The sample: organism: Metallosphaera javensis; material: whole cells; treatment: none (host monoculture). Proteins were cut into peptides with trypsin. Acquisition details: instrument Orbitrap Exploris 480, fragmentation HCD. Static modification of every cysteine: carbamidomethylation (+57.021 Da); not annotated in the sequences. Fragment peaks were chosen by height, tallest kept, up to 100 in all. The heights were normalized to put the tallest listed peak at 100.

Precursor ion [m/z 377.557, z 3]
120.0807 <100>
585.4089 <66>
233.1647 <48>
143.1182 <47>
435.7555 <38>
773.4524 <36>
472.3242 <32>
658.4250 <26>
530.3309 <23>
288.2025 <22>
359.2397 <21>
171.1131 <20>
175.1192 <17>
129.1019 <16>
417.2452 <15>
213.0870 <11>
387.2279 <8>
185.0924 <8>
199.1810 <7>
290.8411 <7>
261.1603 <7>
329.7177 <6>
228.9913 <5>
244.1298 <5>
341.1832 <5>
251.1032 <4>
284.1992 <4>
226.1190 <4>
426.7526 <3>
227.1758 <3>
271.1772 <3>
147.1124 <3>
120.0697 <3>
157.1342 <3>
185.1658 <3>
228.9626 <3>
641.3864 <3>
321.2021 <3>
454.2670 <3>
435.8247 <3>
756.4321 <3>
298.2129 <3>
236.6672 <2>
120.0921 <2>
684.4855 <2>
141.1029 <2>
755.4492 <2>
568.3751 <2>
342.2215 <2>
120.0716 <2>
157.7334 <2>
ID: FLPDKIEIR
Match probability: 0.99
Mods: none
Calculated monoisotopic mass: 1129.6495 Da
Share of listed intensity explained: 60%
Backbone bonds with an ion: 7 of 8
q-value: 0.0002
Observed mass: 1129.649 Da
Stretches of unproven order: F1-L2
Interpreted peaks:
120.08	immonium F
233.16	a2
435.76	y7^2+
773.45	y6
658.43	y5
530.33	y4
288.20	y2
175.12	y1
417.25	y3
213.09	internal PD
387.23	y6^2+
185.09	internal PD-28
290.84	y7^3+
261.16	b2
329.72	y5^2+
244.13	internal DK
341.18	internal PDK
426.75	y7-18^2+
271.18	y2-17
321.20	y5-17^2+
454.27	internal LPDK
756.43	y6-17
755.45	y6-18